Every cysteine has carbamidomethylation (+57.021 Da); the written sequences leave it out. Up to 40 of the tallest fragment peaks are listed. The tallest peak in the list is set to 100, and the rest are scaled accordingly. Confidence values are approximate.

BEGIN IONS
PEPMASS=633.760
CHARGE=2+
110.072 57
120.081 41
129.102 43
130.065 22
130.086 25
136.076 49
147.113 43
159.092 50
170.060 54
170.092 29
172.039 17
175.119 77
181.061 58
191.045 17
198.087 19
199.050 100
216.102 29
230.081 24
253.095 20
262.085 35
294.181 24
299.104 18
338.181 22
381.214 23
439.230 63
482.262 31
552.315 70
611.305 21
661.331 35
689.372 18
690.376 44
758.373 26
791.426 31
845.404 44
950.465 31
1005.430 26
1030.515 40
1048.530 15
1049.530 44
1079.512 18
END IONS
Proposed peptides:
* NM[+15.9949]CSFETSFK (99%)
Molecular formula: C53H79N13O19S2
Bond coverage: 8 of 9
Peak assignments:
ion	m/z
y1	147.11
y2	294.18
y3	381.21
y4	482.26
y5	611.31
y6	758.37
y7	845.40
y8	1005.43
b2	262.09
y1-H2O	129.10
y1-NH3	130.09
b2-CH4SO	198.09
immonium F	120.08

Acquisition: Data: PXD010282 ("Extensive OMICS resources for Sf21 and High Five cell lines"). The study's record names Spodoptera frugiperda and Trichoplusia ni. Sample conditions: strain: Sf21; material: cells; extract: tryptic peptides, high pH reversed-phase prefractionated; method: MaxQuant Andromeda peak list, HCD FTMS. Enzyme: trypsin. Multiply charged fragments may be listed at their singly charged m/z, since the data were charge-deconvoluted.